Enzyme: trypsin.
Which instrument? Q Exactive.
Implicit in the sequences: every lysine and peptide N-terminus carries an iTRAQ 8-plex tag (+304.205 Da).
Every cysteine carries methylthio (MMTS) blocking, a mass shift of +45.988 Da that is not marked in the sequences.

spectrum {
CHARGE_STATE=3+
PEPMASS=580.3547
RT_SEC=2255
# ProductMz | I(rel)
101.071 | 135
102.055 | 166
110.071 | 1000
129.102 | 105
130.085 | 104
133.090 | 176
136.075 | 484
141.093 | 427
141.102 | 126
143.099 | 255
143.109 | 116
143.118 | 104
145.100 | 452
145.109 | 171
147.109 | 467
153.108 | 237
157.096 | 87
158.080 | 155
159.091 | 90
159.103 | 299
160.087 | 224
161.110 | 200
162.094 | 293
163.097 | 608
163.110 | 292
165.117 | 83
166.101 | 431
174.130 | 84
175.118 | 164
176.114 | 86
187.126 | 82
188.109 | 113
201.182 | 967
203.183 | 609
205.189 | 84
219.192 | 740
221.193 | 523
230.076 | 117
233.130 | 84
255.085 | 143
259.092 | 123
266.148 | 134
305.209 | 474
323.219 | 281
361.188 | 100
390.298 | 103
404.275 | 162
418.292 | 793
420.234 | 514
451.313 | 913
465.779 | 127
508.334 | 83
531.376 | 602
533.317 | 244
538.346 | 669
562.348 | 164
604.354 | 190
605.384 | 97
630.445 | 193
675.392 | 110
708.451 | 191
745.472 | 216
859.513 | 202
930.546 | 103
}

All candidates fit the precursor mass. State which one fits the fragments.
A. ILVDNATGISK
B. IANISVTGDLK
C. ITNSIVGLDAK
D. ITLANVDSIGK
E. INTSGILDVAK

A

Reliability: confident
What each peak is: 305.209: cleaved tag | 390.298: a1 | 418.292: b1 | 451.313: y1 | 531.376: b2 | 538.346: y2 | 630.445: b3 | 708.451: y4 | 745.472: b4 | 859.513: b5 | 930.546: b6